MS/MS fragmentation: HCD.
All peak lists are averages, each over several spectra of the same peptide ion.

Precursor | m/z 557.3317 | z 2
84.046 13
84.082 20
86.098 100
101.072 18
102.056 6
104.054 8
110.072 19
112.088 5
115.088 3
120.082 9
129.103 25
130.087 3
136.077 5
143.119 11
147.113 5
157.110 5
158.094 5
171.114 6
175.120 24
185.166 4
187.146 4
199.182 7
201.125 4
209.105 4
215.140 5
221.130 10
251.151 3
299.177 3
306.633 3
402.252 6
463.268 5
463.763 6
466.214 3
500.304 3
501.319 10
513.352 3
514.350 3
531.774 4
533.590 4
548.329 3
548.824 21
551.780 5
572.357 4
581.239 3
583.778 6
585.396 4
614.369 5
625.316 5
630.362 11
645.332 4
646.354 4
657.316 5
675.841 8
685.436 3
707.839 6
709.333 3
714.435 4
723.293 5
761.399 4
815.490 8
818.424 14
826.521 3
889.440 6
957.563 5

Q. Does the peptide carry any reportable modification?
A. Negative.

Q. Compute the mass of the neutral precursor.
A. Neutral mass: 1112.649 Da; formula: (m/z − 1.00728) × 2.

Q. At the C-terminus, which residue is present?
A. Arginine, i.e. R.

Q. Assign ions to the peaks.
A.
175.120 → y1 +R
614.369 → y6
826.521 → y8 +VI
957.563 → y9 +M
500.304 → b4
157.110 → y1-H2O
158.094 → y1-NH3
548.329 → precursor-H2O 2+
548.824 → precursor-NH3 2+
86.098 → immonium L/I
104.054 → immonium M
112.088 → immonium R-NH3

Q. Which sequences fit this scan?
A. RMVIPLASAR (0.99)